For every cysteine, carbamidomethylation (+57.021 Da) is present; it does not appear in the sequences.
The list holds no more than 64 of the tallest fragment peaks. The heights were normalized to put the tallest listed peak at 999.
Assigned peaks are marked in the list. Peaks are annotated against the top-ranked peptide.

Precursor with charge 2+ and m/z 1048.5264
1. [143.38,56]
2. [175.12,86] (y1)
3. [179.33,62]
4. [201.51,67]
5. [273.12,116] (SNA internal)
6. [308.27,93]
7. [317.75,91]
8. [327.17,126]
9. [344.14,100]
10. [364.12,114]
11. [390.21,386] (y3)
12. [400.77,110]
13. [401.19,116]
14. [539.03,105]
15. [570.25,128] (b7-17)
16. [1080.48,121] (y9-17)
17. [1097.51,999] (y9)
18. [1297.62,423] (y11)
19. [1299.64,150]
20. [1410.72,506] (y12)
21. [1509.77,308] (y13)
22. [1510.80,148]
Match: GGTVSNAVITVPAYFNDSQR (0.90)
PTMs: none; Share of listed intensity explained: 70%; Bond coverage: 6 of 19; Protein match: Heat shock 70 kDa protein (MMYC01_202034, A0A175WDC7); Protein's organism: Madurella mycetomatis; Precursor neutral mass: 2095.038 Da; Specificity: one end was not made by the enzyme; Residues whose order the peaks leave open: G1-A7, T10-V11, P12-D17, S18-Q19

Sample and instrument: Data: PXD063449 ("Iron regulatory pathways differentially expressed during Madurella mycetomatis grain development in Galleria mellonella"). This one is from Madurella mycetomatis. Sample details: strain: MM55; material: mycelia; treatment: iron limitation; time: 7 days; medium: iron-deplete yeast nitrogen base with glucose and glutamine, pH 6.5; extract: SDS lysate, FASP tryptic digest. Digestion: trypsin. MS/MS on Q Exactive, fragmentation by HCD.